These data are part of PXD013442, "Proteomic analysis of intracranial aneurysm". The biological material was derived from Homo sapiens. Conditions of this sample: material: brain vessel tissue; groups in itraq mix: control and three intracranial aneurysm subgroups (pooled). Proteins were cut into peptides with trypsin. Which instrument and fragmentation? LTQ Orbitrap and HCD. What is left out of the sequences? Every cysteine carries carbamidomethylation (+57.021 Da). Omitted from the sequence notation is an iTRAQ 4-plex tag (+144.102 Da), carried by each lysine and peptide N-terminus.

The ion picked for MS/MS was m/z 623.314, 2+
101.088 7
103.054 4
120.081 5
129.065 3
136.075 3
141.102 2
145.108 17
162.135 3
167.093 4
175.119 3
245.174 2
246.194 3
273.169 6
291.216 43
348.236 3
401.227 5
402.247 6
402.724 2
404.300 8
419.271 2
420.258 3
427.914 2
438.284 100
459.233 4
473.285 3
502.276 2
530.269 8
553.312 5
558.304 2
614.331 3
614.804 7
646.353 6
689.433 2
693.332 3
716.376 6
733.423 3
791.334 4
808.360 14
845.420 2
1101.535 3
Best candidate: QQEYDFK
How sure: high, 90%
Modifications: only the fixed ones
Formula: C51[13C]6H84N12[15N]2O17
Cleavages seen: 6 of 6
Protein match: Lamin-B2 (LMNB2, Q03252)
Location: 249-255
Organism: Homo sapiens
Observed mass: 1244.613 Da
Order not fixed by the main ion series: none
Fragment assignments:
438.284	y2
291.216	y1
145.108	cleaved tag
808.360	b5
530.269	b3
614.804	parent-NH3++
716.376	y4
273.169	b1
120.081	imm. F
401.227	b2
553.312	y3
791.334	b5-NH3
136.075	imm. Y
693.332	b4
245.174	a1
502.276	a3
845.420	y5